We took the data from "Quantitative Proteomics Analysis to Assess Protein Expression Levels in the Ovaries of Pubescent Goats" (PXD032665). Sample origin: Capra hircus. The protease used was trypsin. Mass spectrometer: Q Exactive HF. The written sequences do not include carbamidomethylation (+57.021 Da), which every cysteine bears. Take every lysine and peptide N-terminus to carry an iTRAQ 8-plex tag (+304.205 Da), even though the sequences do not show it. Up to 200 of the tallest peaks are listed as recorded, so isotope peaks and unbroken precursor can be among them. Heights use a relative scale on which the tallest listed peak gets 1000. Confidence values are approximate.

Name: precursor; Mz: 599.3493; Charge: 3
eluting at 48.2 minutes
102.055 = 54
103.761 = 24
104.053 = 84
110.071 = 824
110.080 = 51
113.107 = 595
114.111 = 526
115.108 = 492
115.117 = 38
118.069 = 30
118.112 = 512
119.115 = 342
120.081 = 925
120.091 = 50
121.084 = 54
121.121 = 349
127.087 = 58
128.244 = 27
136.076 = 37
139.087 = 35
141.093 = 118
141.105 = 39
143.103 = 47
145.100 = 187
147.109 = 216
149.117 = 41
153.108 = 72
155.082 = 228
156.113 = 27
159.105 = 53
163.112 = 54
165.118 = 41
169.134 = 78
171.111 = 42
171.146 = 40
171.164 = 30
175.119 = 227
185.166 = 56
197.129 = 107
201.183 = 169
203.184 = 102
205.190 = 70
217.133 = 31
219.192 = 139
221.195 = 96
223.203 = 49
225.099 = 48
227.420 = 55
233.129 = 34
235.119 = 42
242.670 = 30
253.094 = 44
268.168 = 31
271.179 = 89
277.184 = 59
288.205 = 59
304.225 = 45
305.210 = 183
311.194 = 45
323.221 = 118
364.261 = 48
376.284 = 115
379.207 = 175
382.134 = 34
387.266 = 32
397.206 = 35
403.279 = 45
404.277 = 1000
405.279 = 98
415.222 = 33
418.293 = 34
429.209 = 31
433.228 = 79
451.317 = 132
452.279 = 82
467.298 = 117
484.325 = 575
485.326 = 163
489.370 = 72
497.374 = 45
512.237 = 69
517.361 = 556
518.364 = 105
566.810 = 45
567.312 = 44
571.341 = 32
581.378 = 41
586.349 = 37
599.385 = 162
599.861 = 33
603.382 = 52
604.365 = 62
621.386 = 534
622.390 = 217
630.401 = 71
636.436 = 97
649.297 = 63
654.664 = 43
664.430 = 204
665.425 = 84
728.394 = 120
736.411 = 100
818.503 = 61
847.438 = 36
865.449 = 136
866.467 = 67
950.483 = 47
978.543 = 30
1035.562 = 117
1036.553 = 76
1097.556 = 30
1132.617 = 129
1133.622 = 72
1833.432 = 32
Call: VLFPGIEDHPVLR (very strong)
Calculated monoisotopic mass: 1795.0299 Da
Cleavages seen: 12 of 12
Observed mass: 1795.026 Da
Assigned peaks: b1 (404.28) | imm. H (110.07) | reporter ion (113.11) | y4 (484.33) | b2 (517.36) | y5 (621.39) | reporter ion (114.11) | reporter ion (118.11) | reporter ion (115.11) | reporter ion (121.12) | reporter ion (119.12) | PG internal (155.08) | y1 (175.12) | y5 13C (622.39) | b3 (664.43) | y4 13C (485.33) | y7 (865.45) | y10 (1132.62) | y9 (1035.56) | y4-NH3 (467.30) | a1 (376.28) | PV internal (197.13) | b2 13C (518.36) | y6 (736.41) | b1 13C (405.28) | a3 (636.44) | y2-NH3 (271.18) | y7++ (433.23) | PV-CO internal (169.13) | y10 13C (1133.62) | a2 (489.37) | PGIED internal (512.24) | PGIEDH internal (649.30) | y5-NH3 (604.37) | b5 (818.50) | y2 (288.21) | PG-CO internal (127.09) | imm. E (102.06) | DH-CO internal (225.10) | y5++ (311.19) | y10++ (566.81) | DH internal (253.09) | y10++ 13C (567.31) | HP internal (235.12) | GI internal (171.11) | reporter ion (115.12) | y7-H2O (847.44) | PGIE internal (397.21) | EDH internal (382.13) | y3 (387.27) | PGI internal (268.17) | y4++ (242.67) | y8 (978.54)